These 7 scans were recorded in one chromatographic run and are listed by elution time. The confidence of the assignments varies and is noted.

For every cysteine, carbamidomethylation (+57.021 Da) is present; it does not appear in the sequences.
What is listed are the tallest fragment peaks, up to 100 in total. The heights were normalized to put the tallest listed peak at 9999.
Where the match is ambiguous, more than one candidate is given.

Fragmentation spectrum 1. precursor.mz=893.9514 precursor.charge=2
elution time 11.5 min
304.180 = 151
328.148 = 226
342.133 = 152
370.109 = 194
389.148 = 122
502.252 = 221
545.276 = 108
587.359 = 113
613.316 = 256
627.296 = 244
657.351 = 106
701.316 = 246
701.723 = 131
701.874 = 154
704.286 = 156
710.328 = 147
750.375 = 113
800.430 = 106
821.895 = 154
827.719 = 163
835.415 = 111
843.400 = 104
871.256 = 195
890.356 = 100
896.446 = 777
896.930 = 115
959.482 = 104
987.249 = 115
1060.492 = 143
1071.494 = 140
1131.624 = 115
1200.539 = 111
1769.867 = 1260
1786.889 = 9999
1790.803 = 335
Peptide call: QEELLNTNEEGINRK, 0.90
Molecular formula: C73H123N23O29 | Taxon: Saccharomyces cerevisiae | Order not shown by the fragments: Q1-L5, N6-T7, N8-E9, G11-K15
Marked peaks:
ion	m/z
p	1786.889
b5	613.316
b6-NH3	710.328
b9	1071.494
y5	587.359
b10	1200.539
y8	959.482

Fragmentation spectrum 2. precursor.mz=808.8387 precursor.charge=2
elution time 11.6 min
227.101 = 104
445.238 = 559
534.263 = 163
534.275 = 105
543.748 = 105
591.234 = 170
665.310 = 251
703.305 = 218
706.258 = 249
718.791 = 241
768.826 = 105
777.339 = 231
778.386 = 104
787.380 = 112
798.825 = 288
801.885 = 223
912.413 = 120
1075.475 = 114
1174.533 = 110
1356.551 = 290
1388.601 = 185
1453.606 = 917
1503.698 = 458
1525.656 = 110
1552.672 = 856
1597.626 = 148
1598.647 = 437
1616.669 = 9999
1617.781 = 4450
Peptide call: YPSNEDM(+15.99)VMCQVK, 0.85 or none of these, 0.15
Molecular formula: C66H105N17O24S3 | Taxon: Saccharomyces cerevisiae | Order not shown by the fragments: S3-E5, M7-V8, C10-K13
Marked peaks:
ion	m/z
p	1616.669
y12	1453.606
y11	1356.551
y5	665.310
b6	706.258
y12-NH3^2	718.791
b5	591.234
y4	534.275

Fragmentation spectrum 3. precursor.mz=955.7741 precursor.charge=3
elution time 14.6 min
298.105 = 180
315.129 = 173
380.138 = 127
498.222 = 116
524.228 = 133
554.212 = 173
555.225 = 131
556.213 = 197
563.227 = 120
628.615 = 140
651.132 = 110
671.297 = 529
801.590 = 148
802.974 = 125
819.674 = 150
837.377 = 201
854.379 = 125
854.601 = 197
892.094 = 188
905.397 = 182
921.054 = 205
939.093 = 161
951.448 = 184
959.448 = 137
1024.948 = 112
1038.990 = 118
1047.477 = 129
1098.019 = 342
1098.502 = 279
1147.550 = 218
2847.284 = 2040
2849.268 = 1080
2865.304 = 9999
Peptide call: EQGEQVTTIDENISHLHDNMQNANK, 0.60 or none of these, 0.40
Marked peaks:
ion	m/z
p	2865.304
b6	671.297
y19^2	1098.019
y20^2	1147.550
b3-NH3	298.105
b3	315.129
b5-H2O	554.212
y18^2	1047.477
y18-NH3^2	1038.990

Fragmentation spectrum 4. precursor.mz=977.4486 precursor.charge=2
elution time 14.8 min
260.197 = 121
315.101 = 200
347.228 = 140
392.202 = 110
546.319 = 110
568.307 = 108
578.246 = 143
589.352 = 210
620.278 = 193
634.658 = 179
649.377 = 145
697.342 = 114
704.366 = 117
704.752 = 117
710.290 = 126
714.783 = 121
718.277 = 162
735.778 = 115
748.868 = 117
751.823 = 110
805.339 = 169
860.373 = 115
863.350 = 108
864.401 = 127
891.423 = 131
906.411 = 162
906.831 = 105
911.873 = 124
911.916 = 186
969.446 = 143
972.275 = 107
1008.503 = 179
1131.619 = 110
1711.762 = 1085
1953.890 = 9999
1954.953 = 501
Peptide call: LEPIDEHDDGEDELSIK, 0.90
Molecular formula: C82H128N20O35 | Taxon: Saccharomyces cerevisiae | Order not shown by the fragments: L1-E2, P3-E6, H7-D12, E13-L14, I16-K17
Marked peaks:
ion	m/z
p	1953.890
y15	1711.762
y5	589.352
y11-H2O^2	620.278
y16-H2O^2	911.916
y3	347.228
y2	260.197
b6	697.342

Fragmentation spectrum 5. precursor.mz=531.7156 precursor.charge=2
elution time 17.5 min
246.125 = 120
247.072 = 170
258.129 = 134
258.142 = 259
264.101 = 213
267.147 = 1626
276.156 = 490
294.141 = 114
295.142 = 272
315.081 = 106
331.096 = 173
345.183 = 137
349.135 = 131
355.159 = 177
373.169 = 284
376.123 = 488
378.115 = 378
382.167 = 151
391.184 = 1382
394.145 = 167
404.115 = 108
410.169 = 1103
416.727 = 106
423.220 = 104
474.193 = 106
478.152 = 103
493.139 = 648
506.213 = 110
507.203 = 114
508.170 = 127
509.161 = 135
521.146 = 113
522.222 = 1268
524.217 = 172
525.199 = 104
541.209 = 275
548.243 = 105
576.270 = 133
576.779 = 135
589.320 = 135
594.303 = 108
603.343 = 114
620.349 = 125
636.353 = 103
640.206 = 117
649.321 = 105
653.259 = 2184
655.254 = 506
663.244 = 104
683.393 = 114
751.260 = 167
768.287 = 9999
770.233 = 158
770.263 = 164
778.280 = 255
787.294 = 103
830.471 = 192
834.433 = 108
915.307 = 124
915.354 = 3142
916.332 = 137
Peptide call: FFDMMDEK, 0.99
Molecular formula: C47H67N9O15S2 | Taxon: Saccharomyces cerevisiae | Order not shown by the fragments: none
Marked peaks:
ion	m/z
y6	768.287
y7	915.354
y5	653.259
a2	267.147
y3	391.184
y4	522.222
b3	410.169
int. DMMD	493.139
y2	276.156
int. DMM	378.115
y3-H2O	373.169
b4	541.209
b2	295.142
y2-H2O	258.142
int. DM	247.072
y6-NH3	751.260
b7	916.332

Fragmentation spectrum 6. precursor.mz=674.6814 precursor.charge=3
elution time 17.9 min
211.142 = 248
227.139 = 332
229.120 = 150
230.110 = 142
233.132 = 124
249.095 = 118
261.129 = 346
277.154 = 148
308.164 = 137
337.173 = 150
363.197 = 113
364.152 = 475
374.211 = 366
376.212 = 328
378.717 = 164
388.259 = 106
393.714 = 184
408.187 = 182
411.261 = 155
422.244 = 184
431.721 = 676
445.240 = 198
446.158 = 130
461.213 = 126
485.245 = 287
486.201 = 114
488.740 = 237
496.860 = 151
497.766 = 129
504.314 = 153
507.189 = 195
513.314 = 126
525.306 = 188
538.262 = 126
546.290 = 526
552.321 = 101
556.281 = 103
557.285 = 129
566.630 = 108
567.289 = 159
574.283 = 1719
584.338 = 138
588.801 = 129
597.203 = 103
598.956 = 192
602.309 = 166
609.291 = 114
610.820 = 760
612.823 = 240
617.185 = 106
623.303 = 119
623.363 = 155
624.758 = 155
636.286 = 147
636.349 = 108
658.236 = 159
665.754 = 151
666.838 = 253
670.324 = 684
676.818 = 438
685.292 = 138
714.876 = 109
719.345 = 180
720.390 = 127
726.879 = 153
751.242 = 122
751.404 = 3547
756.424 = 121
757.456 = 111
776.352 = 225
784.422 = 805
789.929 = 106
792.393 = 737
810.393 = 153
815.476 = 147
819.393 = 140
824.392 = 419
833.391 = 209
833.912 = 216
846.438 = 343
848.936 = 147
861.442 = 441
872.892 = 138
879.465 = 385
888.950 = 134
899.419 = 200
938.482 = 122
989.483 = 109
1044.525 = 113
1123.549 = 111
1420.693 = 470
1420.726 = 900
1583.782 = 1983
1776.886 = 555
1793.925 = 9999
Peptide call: EVPLYAEPIMQPEHLQK, 0.99
Molecular formula: C92H144N22O27S | Taxon: Saccharomyces cerevisiae | Order not shown by the fragments: E1-V2, A6-E7, P8-M10, P12-E13, L15-Q16
Marked peaks:
ion	m/z
y15	1793.925
y6	751.404
y13	1583.782
int. PLYAE	574.283
y12	1420.726
y10^2	610.820
y13^2	792.393
y7-NH3^2	431.721
y15-NH3	1776.886
y7-H2O	861.442
y7	879.465
y6^2	376.212
y11-NH3^2	666.838
int. PL	211.142
int. PLYA	445.240
y4	525.306
b5	602.309
int. PIMQP	567.289
b2	229.120
int. LY	277.154
y14^2	848.936
b3-H2O	308.164
y15-NH3^2	888.950
b16^2	938.482
int. MQPE	486.201
y5-H2O	636.349
y3	388.259

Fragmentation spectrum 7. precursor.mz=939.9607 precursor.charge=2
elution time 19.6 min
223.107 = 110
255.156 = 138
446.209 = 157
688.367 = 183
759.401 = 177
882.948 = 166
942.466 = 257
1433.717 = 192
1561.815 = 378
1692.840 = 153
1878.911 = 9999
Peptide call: DAMKPQEVSDFLELEK, 0.60 or none of these, 0.40
Marked peaks:
ion	m/z
p	1878.911
y13	1561.815
y12	1433.717
b4	446.209
y14	1692.840

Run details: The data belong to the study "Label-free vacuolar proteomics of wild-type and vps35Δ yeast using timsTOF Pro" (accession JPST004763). The sample under study is from Saccharomyces cerevisiae. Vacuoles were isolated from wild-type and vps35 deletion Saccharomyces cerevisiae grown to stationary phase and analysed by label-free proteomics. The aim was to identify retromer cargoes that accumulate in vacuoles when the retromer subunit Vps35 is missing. Conditions of this sample: strain: BY4741; material: isolated vacuoles; genotype: vps35 deletion; time: stationary phase. Protease used: trypsin. Acquisition was done on timsTOF Pro.